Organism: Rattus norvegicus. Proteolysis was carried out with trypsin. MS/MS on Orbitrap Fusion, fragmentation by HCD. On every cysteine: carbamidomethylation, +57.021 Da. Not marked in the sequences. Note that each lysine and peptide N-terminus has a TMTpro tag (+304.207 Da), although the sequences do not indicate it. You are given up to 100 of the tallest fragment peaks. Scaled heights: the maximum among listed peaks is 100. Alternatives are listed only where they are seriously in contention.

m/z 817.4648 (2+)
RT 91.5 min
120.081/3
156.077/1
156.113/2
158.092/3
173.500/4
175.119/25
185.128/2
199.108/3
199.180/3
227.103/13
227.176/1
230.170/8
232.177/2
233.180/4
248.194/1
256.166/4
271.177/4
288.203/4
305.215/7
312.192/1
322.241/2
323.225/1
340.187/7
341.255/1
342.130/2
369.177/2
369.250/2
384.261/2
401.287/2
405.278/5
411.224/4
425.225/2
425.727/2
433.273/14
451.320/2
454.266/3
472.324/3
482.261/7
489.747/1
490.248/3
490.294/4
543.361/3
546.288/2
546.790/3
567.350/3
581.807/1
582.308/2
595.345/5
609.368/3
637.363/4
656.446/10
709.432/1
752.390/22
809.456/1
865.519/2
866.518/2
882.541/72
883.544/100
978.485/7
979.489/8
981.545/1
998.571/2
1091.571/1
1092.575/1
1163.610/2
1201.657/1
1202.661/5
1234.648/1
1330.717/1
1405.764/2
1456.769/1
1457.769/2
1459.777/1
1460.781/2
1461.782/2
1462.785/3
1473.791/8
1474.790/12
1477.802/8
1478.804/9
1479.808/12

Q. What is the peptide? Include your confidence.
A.
1. QGFDPEIAALIR (0.99)

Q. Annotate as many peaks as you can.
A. F immonium (120.081), y1-NH3 (158.092), y1 (175.119), int(IAA) (256.166), y2-NH3 (271.177), y2 (288.203), intact tag (305.215), int(PEI) (340.187), int(DPE) (342.130), int(IAAL) (369.250), y3-NH3 (384.261), y3 (401.287), a1 (405.278), int(PEIA) (411.224), b1 (433.273), y4 (472.324), int(PEIAA) (482.261), b2 (490.294), y5 (543.361), int(PEIAAL) (595.345), a3 (609.368), b3 (637.363), y6 (656.446), b4 (752.390), y8-NH3 (865.519), y8 (882.541), b6 (978.485), b6 iso1 (979.489), b7 (1091.571), b7 iso1 (1092.575), y11 (1201.657)

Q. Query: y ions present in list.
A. y1, y2, y3, y4, y5, y6, y8 and y11.

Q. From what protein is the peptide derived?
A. Transmembrane protein 178B (Tmem178b, A0A8I6A4J4), residues 115 to 126.